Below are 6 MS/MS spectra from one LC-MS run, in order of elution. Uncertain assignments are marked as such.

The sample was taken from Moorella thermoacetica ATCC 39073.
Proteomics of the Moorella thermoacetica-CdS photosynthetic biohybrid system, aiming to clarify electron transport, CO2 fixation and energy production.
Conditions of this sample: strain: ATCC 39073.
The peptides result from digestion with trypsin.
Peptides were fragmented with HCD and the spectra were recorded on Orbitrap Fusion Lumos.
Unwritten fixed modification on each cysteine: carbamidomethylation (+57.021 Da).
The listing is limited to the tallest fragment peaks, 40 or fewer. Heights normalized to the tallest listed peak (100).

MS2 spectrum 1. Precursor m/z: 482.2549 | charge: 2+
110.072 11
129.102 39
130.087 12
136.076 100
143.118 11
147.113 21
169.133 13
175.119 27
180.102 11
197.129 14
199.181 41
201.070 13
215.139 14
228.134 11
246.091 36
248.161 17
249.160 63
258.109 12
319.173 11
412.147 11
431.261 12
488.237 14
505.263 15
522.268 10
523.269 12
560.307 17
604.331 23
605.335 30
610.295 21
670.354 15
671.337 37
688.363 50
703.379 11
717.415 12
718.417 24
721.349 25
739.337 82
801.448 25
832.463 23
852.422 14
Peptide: MNIVQETK at M+1
Probability: 0.99
Identified fragments: y1-H2O 129.10 | y1-NH3 130.09 | y1 147.11 | b2 246.09 | y2 248.16 | y4-NH3 488.24 | y4 505.26 | y5 604.33 | y5+i 605.34 | y6 717.42 | y6+i 718.42

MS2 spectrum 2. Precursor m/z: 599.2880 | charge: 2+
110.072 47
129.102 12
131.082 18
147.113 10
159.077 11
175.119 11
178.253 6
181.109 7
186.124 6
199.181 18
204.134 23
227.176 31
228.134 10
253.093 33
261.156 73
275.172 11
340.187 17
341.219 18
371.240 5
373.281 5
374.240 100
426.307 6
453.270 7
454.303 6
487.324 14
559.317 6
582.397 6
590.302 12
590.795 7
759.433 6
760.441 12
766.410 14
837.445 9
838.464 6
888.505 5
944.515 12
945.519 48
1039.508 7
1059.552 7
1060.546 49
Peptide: SASDAGSTFVAGK
Probability: 0.90
Mass error: -4.9 ppm
Identified fragments: y1-H2O 129.10 | a2 131.08 | y1 147.11 | b2 159.08 | y2-H2O 186.12 | y2 204.13 | internal VAG 228.13 | y3 275.17 | y4 374.24 | y8 766.41 | y9 837.45 | y11 1039.51

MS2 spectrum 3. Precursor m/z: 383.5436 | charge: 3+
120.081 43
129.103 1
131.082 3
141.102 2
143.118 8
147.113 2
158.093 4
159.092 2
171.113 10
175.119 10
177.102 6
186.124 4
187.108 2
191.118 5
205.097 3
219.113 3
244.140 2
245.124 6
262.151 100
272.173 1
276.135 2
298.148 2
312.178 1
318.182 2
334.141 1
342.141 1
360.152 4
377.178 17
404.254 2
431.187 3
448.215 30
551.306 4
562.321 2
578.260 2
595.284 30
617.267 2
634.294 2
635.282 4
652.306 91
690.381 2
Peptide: SAIWQHIHR at M+1
Probability: 0.55
Identified fragments: a2 131.08 | y1-NH3 158.09 | immonium W 159.09 | y1 175.12 | y2 312.18 | y4 562.32 | y5 690.38

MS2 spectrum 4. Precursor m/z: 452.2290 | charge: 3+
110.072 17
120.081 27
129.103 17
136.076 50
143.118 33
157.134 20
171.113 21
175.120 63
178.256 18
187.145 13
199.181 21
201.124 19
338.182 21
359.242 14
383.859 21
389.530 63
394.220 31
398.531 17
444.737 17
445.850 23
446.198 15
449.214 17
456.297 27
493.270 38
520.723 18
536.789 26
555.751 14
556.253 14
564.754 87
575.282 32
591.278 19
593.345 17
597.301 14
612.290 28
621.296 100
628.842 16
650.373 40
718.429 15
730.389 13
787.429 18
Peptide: no confident match

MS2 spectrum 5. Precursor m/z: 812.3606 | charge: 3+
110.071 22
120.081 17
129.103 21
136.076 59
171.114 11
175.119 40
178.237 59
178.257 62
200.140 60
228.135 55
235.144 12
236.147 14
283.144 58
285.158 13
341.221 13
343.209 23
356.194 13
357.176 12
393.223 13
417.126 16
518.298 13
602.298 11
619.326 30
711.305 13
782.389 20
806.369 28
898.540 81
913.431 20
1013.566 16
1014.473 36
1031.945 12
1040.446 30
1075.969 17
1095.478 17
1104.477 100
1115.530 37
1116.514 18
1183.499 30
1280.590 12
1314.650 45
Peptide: NLGAAAAGENYEHTTMYPEFAR with a sodium ion in place of a proton (+21.982 Da) (unlocalised)
Probability: 0.90
Identified fragments: immonium H 110.07 | immonium F 120.08 | immonium Y 136.08 | internal LG 171.11 | y1 175.12 | a2 200.14 | b2 228.14 | b3 285.16 | b4 356.19 | y3 393.22 | y5-NH3 602.30 | y5 619.33 | b14(2+) 711.31 | y6 782.39 | parent-H2O(3+) 806.37 | y7 913.43 | y8 1014.47 | y18-NH3(2+) 1031.95 | y18(2+) 1040.45 | y19(2+) 1075.97 | b20(2+) 1095.48 | y20(2+) 1104.48 | y9 1115.53 | b12 1183.50

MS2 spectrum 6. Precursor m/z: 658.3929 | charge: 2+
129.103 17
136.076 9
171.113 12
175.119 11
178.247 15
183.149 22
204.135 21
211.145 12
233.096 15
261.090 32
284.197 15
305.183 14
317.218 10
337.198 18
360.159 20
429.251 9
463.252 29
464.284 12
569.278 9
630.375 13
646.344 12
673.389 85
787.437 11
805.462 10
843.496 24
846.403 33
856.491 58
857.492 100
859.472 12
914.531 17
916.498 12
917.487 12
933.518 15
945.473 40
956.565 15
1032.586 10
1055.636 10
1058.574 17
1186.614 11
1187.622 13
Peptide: IGLVQNNIFLGK
Probability: 0.90
Mass error: +4.0 ppm
Identified fragments: y1-H2O 129.10 | b2 171.11 | y2 204.14 | b3 284.20 | y3 317.22 | y4 464.28 | y7 805.46 | y8-NH3 916.50 | y8 933.52 | y9 1032.59